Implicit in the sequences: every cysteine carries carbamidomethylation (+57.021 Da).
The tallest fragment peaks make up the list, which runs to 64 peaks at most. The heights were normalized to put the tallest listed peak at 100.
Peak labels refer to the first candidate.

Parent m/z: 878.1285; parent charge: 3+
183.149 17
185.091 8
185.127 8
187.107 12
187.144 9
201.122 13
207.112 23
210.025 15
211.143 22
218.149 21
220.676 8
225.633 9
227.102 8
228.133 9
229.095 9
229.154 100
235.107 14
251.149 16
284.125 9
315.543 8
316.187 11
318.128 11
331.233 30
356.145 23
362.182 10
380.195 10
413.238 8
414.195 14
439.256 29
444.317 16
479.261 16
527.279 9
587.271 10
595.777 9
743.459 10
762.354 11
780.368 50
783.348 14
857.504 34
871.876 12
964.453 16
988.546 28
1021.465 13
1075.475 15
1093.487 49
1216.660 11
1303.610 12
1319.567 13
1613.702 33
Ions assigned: y2-NH3 = 201.122 | a2 = 207.112 | y2 = 218.149 | b2 = 235.107 | y3 = 331.233 | internal DALI = 413.238 | internal NDAL = 414.195 | internal PLLD = 439.256 | y4 = 444.317 | b10^2 = 595.777 | y7 = 743.459 | b6 = 762.354 | y8 = 857.504 | y9 = 988.546 | b9-H2O = 1075.475 | b9 = 1093.487 | y11 = 1216.660
Peptide: SFYNIHTETPLLDLMNDALIIAK - 0.99
Molecular formula: C120H190N28O36S; Theoretical neutral mass: 2631.3618 Da; Explained intensity: 39%; Source protein: Glycylpeptide N-tetradecanoyltransferase 2 (Nmt2, O70311); Neutral mass: 2631.364 Da

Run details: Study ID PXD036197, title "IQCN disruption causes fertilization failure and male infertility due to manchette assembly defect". Sample species: Mus musculus. Experimental condition: strain: C57BL/6J; material: testis; time: 8 weeks of age; extract: calmodulin immunoprecipitation eluate. Peptides were produced with trypsin as the protease. Tandem mass spectra were obtained on Q Exactive HF. The peak lists were processed by MaxQuant, which moves fragments of known charge to their 1+ m/z.